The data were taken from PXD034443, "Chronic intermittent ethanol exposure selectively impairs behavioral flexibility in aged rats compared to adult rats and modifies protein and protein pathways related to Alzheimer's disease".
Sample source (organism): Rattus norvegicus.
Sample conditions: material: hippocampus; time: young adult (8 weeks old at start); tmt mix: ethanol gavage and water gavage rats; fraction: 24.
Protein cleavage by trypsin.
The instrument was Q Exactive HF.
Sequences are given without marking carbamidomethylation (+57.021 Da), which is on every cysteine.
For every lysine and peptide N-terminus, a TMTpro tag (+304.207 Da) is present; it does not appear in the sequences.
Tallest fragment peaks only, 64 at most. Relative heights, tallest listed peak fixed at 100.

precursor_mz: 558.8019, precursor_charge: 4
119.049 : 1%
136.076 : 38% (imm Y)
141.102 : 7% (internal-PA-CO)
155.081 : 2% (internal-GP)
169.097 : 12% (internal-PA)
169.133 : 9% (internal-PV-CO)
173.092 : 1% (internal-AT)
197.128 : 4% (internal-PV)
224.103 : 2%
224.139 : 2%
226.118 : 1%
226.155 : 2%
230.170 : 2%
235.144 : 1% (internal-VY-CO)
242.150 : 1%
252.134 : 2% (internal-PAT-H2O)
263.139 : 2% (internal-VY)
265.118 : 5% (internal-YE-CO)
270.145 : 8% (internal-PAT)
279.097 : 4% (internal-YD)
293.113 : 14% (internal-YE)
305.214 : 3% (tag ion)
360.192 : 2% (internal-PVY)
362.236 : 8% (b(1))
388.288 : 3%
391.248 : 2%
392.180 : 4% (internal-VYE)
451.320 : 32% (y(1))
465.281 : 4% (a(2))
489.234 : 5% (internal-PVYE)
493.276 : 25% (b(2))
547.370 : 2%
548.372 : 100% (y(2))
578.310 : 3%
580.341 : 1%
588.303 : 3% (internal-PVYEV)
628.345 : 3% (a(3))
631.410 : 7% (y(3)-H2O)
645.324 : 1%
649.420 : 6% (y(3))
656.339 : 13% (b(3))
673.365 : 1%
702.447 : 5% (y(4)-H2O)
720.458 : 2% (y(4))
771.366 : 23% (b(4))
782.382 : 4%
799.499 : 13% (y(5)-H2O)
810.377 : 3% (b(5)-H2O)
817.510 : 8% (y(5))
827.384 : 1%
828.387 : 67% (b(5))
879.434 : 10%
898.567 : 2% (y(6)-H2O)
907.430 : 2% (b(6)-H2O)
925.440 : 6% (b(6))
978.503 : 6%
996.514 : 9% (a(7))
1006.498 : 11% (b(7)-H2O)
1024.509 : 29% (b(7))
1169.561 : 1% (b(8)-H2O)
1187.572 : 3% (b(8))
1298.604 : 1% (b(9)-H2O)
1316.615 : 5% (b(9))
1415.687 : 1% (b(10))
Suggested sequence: GMYDGPVYEVPATPK (0.99)
Monoisotopic mass: 2231.1793 Da; Intensity explained: 92%; Source protein: Dihydropyrimidinase-related protein 1 (Crmp1, Q62950); Location: 497-511; Taxon: Rattus norvegicus; Precursor neutral mass: 2231.178 Da; Order taken from the database: none